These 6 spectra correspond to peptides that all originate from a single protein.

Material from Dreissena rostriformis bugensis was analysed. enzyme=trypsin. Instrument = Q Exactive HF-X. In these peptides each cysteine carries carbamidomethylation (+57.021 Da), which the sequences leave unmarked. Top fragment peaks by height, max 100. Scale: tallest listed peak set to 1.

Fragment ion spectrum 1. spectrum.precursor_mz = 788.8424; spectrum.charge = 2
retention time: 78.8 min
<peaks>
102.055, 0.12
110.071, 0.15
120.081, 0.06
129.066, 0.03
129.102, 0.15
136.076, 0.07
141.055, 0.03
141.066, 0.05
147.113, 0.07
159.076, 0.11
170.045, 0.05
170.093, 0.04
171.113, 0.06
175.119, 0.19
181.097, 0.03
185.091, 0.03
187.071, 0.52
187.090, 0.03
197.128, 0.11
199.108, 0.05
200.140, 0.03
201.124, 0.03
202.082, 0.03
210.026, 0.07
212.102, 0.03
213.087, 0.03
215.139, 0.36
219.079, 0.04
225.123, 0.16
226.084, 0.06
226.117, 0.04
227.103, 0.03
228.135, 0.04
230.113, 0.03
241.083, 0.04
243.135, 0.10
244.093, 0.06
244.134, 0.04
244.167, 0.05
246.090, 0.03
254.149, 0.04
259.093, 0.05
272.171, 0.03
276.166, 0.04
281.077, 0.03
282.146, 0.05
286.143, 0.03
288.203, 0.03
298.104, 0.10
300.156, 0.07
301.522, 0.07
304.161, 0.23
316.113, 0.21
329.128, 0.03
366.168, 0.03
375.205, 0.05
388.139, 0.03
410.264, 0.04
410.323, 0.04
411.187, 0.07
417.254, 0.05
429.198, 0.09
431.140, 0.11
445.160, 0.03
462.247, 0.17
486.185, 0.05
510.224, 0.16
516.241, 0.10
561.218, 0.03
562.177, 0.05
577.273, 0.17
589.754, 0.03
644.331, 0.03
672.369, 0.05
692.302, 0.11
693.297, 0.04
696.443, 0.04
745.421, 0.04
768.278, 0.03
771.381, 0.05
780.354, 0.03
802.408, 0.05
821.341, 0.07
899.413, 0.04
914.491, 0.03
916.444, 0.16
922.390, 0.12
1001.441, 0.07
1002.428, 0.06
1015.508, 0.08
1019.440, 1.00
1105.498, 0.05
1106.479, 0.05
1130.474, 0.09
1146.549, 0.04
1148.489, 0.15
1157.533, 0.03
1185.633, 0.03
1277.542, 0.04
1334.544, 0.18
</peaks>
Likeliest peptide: DAEDMVNSAKPDER (very likely)
Peak assignments:
ion	m/z
Imm-E	102.055
a2+	159.076
y1+	175.119
b2+	187.071
b3-H2O+	298.104
y2+	304.161
b3+	316.113
b4+	431.140
y4+	516.241
b5+	562.177
y5+	644.331
y7+	802.408
y8-NH3+	899.413
y8+	916.444
y9+	1015.508
y10+	1146.549

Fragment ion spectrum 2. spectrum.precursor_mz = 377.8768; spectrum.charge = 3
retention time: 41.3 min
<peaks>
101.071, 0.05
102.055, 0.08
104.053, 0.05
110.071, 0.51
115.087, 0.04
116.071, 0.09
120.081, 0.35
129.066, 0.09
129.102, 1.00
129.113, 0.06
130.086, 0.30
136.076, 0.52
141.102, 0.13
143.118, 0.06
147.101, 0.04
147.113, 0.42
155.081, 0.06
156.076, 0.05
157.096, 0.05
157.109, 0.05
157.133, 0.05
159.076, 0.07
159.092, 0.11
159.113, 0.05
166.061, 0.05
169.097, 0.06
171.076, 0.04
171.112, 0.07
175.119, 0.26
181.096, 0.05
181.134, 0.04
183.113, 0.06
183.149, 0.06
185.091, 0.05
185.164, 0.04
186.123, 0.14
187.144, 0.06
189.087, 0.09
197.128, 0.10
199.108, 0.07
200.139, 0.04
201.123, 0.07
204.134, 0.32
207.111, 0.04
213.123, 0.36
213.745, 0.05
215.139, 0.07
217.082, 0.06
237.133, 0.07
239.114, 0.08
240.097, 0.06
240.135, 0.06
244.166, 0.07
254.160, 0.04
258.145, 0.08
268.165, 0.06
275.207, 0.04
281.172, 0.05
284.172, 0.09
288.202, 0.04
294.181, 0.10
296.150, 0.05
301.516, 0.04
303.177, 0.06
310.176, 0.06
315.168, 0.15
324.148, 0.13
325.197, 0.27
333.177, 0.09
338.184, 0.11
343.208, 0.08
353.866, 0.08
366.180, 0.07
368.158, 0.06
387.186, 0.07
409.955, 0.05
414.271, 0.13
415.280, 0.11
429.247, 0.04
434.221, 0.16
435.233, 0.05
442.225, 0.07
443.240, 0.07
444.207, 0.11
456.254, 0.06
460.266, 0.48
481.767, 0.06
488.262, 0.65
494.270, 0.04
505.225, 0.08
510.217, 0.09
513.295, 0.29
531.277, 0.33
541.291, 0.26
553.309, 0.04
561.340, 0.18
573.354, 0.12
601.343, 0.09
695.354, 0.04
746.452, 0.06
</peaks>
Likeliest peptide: RPAYLPTEGK (near certain)
Peak assignments:
ion	m/z
Imm-E	102.055
y1-H2O+	129.102
a1+	129.113
y1-NH3+	130.086
Imm-Y	136.076
y1+	147.113
y2-H2O+	186.123
y2+	204.134
b2-NH3+	237.133
b2+	254.160
y3-H2O+	315.168
b3+	325.197
y3+	333.177
y4+	434.221
a4+	460.266
b4+	488.262
y5+	531.277
a5+	573.354
b5+	601.343

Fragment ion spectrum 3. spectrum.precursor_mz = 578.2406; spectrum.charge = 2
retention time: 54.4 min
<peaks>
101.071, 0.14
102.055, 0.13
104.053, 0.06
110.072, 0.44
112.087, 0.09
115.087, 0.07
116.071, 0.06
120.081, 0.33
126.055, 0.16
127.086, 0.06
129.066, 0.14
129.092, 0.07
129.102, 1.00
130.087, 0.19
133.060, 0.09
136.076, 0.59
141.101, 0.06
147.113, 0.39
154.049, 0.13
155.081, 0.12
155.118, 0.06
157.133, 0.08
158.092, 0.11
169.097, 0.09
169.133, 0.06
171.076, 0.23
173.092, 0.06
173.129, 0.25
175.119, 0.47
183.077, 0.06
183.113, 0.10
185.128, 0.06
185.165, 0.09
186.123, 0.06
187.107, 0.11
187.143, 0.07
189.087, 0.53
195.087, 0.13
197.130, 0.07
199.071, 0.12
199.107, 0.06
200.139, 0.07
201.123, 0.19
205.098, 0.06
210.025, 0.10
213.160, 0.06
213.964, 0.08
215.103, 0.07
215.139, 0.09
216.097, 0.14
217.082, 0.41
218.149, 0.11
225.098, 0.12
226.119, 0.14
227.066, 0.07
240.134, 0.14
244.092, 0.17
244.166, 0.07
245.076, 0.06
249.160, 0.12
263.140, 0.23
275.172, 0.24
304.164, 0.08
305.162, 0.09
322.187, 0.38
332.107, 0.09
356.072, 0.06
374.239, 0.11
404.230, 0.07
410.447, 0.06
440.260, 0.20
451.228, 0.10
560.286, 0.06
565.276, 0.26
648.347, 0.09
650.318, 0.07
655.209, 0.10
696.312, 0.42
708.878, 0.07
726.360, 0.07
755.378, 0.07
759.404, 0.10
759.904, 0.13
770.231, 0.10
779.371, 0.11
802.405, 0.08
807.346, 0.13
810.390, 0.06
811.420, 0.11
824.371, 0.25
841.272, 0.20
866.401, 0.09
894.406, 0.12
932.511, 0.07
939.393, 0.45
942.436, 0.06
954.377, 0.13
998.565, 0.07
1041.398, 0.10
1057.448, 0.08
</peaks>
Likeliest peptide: SEDQMNEFR (near certain)
Peak assignments:
ion	m/z
Imm-Q	101.071
Imm-E	102.055
Imm-M	104.053
Imm-R-NH3	112.087
Imm-F	120.081
y1-NH3+	158.092
y1+	175.119
a2+	189.087
b2-H2O+	199.071
b2+	217.082
y2-NH3+	305.162
y2+	322.187
b3+	332.107
y3+	451.228
y4+	565.276
y5+	696.312
y6-NH3+	807.346
y6+	824.371
y7+	939.393

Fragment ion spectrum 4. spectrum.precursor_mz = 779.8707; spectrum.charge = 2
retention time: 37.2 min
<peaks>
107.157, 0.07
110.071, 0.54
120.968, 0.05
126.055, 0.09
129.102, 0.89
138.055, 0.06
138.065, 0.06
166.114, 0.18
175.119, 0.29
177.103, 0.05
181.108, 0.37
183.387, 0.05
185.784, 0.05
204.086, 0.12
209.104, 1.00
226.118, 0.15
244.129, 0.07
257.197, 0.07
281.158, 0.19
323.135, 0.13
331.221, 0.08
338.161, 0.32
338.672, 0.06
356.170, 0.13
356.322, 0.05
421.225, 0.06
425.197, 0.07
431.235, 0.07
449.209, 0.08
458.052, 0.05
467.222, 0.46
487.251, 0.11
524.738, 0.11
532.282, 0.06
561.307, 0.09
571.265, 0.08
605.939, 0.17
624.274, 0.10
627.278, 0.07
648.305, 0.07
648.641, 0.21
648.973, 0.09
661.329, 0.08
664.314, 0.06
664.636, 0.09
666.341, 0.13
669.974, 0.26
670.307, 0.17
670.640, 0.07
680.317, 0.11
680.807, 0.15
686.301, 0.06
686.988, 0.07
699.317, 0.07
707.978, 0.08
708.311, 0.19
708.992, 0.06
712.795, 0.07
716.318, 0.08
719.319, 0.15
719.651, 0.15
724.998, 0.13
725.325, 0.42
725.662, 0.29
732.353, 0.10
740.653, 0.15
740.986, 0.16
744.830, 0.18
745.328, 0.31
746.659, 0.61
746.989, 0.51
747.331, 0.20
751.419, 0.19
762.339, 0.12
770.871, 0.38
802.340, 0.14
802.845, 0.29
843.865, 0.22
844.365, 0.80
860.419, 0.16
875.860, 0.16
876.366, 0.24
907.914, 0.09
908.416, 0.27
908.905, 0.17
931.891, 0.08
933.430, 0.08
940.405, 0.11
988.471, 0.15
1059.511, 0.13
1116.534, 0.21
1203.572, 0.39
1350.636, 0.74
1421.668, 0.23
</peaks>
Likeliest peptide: HAFSGAQQAETAANR (near certain)
Peak assignments:
ion	m/z
Imm-H	110.071
y1+	175.119
a2+	181.108
b2+	209.104
int(TAA-H2O)	226.118
int(TAA)	244.129
b3-H2O+	338.161
b3+	356.170
b4-H2O+	425.197
y4+	431.235
y5+	532.282
b6+	571.265
b13-NH3++	627.278
y6+	661.329
b7+	699.317
y7+	732.353
precursor-H2O++	770.871
y8+	860.419
y9+	988.471
y10+	1059.511
y11+	1116.534
y12+	1203.572
y13+	1350.636
y14+	1421.668

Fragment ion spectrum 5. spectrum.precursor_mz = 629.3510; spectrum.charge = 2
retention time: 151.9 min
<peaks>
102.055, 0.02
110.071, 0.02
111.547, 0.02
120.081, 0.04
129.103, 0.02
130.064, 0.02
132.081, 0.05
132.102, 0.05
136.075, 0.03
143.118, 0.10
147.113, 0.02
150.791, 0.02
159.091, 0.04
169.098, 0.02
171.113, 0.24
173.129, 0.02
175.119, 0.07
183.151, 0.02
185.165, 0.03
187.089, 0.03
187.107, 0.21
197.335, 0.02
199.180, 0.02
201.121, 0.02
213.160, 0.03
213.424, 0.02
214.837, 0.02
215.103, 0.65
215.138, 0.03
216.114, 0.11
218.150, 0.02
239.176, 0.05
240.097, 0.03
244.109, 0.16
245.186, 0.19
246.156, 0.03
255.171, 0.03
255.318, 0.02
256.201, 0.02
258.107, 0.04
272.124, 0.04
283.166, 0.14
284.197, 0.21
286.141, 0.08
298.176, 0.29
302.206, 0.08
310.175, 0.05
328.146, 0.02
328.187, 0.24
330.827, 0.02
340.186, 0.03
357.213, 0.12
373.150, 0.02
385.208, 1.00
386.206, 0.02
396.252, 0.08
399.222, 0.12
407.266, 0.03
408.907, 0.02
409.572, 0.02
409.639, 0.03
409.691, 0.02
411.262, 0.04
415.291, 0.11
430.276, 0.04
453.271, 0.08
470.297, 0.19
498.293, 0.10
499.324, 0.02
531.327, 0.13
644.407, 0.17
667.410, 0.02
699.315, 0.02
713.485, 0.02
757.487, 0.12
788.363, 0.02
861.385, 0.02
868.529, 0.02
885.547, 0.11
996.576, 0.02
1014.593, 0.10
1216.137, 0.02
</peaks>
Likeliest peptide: GWEQLLTAIAR (near certain)
Peak assignments:
ion	m/z
Imm-E	102.055
Imm-W	159.091
y1+	175.119
a2+	216.114
b2+	244.109
y2+	246.156
b3+	373.150
y4+	430.276
y5+	531.327
y6+	644.407
y7+	757.487
y8-NH3+	868.529
y8+	885.547
y9-H2O+	996.576
y9+	1014.593

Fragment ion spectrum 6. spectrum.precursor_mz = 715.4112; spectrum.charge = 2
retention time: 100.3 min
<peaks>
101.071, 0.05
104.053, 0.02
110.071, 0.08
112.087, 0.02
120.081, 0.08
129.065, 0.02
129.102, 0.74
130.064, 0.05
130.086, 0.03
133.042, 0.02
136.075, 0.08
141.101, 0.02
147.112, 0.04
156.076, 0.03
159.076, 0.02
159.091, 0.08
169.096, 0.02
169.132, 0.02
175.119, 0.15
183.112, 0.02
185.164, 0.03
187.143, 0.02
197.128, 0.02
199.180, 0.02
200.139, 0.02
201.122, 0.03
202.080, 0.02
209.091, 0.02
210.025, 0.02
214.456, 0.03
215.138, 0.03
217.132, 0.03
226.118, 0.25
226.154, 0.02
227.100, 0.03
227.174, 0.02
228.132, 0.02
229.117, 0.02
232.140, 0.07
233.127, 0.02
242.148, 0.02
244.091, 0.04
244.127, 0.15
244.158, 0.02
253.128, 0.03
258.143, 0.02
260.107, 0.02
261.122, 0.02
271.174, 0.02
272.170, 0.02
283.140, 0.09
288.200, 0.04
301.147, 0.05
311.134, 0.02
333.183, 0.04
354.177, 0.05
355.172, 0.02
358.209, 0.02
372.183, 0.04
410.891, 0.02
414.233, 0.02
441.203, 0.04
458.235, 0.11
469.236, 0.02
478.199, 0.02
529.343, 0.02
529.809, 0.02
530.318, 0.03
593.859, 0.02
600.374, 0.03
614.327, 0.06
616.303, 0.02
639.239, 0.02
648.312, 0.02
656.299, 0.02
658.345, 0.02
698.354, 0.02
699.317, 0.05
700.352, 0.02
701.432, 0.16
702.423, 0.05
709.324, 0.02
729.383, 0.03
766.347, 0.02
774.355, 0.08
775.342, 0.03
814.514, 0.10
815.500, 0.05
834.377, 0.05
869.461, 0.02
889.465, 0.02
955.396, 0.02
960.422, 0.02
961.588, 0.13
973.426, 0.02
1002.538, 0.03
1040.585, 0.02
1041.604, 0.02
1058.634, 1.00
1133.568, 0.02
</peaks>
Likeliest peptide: AGDKPFITAQILR (near certain)
Peak assignments:
ion	m/z
a2+	101.071
Imm-R-NH3	112.087
Imm-F	120.081
b2+	129.065
y1+	175.119
b3+	244.091
y2-NH3+	271.174
y2+	288.200
int(GDK)	301.147
b4-H2O+	354.177
int(PFI)	358.209
b4+	372.183
int(ITAQ)	414.233
b5+	469.236
y4+	529.343
y9++	529.809
y10++	593.859
y5+	600.374
b6+	616.303
y6+	701.432
b7+	729.383
y7+	814.514
y8+	961.588
y9-NH3+	1041.604
y9+	1058.634

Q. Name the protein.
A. F-actin cross-linking protein (DPMN_090261, A0A9D4KXE1, Dreissena polymorpha).

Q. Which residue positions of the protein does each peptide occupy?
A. DAEDMVNSAKPDER (222-235), HAFSGAQQAETAANR (246-260), RPAYLPTEGK (349-358), GWEQLLTAIAR (714-724), SEDQMNEFR (742-750), AGDKPFITAQILR (835-847).

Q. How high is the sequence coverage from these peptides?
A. 72 of 927 residues; coverage 8%.